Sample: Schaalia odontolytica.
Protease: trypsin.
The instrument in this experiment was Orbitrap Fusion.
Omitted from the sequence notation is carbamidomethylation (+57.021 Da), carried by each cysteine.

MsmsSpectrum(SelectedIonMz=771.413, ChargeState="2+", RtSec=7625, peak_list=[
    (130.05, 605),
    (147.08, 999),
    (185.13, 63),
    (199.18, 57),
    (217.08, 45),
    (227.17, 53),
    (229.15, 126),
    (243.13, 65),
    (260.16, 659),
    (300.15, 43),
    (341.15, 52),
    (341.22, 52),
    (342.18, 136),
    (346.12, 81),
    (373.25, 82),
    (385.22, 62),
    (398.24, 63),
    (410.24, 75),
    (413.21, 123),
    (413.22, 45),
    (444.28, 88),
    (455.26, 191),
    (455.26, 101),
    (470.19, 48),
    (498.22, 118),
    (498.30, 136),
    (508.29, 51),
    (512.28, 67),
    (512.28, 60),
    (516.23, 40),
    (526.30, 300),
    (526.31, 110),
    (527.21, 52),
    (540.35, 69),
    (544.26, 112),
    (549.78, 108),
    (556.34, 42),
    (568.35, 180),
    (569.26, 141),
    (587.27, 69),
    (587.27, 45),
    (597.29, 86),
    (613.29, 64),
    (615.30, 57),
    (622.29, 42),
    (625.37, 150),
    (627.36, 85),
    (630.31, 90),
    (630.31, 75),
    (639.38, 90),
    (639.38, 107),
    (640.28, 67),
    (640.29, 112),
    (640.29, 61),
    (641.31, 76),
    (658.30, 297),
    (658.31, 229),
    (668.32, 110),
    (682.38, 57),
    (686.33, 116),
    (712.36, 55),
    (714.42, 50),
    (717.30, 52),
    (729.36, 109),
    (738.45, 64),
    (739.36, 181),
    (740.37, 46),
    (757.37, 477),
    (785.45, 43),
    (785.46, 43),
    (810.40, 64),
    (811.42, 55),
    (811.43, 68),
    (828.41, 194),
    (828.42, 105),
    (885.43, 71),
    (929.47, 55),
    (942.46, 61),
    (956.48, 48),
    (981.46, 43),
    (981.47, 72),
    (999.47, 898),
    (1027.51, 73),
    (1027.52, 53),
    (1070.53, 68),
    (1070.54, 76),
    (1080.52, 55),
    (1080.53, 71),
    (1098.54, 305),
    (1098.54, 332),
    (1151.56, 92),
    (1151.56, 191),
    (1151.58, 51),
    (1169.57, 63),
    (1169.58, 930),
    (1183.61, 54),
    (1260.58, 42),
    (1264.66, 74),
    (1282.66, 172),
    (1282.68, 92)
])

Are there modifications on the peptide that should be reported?
None to report.

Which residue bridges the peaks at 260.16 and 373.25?
They sit 113.09 apart, and that matches leucine or isoleucine (L/I) (residue mass 113.08).

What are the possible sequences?
AASEEGLVAGGGVALIQ (confident)

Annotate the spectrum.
[(130.05, "y1-NH3"), (147.08, "y1"), (185.13, "internal-AL"), (199.18, "internal-LI-CO"), (217.08, "internal-SE"), (227.17, "internal-LI"), (243.13, "y2-NH3"), (260.16, "y2"), (300.15, "internal-EGL"), (341.15, "b4-H2O"), (341.22, "internal-GLVA"), (346.12, "internal-SEE"), (373.25, "y3"), (444.28, "y4"), (470.19, "b5-H2O"), (527.21, "b6-H2O"), (630.31, "a7"), (640.29, "b7-H2O"), (658.31, "b7"), (714.42, "y8"), (739.36, "b8-H2O"), (757.37, "b8"), (785.45, "y9"), (810.40, "b9-H2O"), (828.41, "b9"), (885.43, "b10"), (942.46, "b11"), (981.46, "b12-H2O"), (999.47, "b12"), (1080.53, "b13-H2O"), (1098.54, "b13"), (1151.56, "b14-H2O"), (1169.58, "b14"), (1264.66, "b15-H2O"), (1282.66, "b15")]

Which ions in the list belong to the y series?
y1, y2, y3, y4, y8 and y9.

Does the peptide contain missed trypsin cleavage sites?
No, none.